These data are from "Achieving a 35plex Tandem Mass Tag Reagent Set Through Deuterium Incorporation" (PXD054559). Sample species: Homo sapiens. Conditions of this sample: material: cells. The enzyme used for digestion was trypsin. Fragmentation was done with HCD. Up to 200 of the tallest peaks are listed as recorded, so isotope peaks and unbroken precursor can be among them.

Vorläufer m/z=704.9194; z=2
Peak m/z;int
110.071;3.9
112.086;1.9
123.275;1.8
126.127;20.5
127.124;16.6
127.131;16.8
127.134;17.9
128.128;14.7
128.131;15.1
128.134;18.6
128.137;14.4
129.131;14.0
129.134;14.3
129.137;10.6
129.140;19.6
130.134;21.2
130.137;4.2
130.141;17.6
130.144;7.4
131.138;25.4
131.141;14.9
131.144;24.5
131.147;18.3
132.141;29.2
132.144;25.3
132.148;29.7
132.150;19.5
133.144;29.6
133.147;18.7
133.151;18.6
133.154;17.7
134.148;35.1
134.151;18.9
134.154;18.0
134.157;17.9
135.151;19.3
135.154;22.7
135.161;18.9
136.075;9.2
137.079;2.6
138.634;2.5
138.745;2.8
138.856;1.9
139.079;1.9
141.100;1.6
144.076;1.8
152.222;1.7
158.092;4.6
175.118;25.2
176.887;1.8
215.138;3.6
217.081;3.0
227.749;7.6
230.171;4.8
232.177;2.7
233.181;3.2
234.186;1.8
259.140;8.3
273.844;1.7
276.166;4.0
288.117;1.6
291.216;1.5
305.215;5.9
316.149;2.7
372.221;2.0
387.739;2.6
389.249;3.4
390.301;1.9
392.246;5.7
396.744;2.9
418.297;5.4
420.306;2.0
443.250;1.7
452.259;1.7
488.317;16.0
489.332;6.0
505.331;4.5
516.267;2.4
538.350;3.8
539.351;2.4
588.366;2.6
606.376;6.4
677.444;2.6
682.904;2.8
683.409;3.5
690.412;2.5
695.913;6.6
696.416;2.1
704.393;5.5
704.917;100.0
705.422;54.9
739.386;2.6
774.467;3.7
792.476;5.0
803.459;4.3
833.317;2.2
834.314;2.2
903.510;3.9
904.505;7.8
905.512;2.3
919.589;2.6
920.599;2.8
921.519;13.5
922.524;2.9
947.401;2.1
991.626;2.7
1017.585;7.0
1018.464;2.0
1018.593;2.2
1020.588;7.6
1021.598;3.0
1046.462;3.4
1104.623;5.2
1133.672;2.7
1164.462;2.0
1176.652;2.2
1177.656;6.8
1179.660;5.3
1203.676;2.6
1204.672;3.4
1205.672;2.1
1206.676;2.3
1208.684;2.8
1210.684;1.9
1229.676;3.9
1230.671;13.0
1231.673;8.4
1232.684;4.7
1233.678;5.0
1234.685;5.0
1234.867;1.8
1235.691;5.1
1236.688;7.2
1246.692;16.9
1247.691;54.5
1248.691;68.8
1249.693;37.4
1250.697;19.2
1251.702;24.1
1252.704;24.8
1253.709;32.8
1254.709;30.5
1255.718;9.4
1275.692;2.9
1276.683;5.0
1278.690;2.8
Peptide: [TMTpro]-SLTVSEVLTR
Assignment confidence: almost certain
Chemical formula: C55[13C]7H110N14[15N]2O20
Error: -1.1 ppm
Backbone bonds with an ion: 8 of 9
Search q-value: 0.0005
Organism: Homo sapiens
Observed mass: 1407.824 Da
Order not shown by the fragments: V4-S5
Ion assignments:
* 112.086 = Imm-R-NH3
* 126.127 = tag reporter
* 127.124 = tag reporter
* 127.131 = tag reporter
* 127.134 = tag reporter
* 128.128 = tag reporter
* 128.131 = tag reporter
* 128.134 = tag reporter
* 128.137 = tag reporter
* 129.131 = tag reporter
* 129.134 = tag reporter
* 129.137 = tag reporter
* 129.140 = tag reporter
* 130.134 = tag reporter
* 130.137 = tag reporter
* 130.141 = tag reporter
* 130.144 = tag reporter
* 131.138 = tag reporter
* 131.141 = tag reporter
* 131.144 = tag reporter
* 131.147 = tag reporter
* 132.141 = tag reporter
* 132.144 = tag reporter
* 132.148 = tag reporter
* 132.150 = tag reporter
* 133.144 = tag reporter
* 133.147 = tag reporter
* 133.151 = tag reporter
* 133.154 = tag reporter
* 134.148 = tag reporter
* 134.151 = tag reporter
* 134.154 = tag reporter
* 134.157 = tag reporter
* 135.151 = tag reporter
* 135.154 = tag reporter
* 135.161 = tag reporter
* 158.092 = y1-NH3
* 175.118 = y1
* 259.140 = y2-NH3
* 276.166 = y2
* 305.215 = whole tag
* 316.149 = internal VSE
* 372.221 = y3-NH3
* 389.249 = y3
* 392.246 = b1
* 443.250 = internal EVLT
* 488.317 = y4
* 505.331 = b2
* 588.366 = b3-H2O
* 606.376 = b3
* 695.913 = precursor-H2O++
* 696.416 = precursor-H2O++ iso1
* 704.917 = precursor++
* 705.422 = precursor++ iso1
* 774.467 = b5-H2O
* 792.476 = b5
* 803.459 = y7
* 903.510 = b6-H2O
* 904.505 = y8
* 905.512 = y8 iso1
* 921.519 = b6
* 922.524 = b6 iso1
* 1017.585 = y9
* 1018.593 = y9 iso1
* 1020.588 = b7
* 1021.598 = b7 iso1
* 1133.672 = b8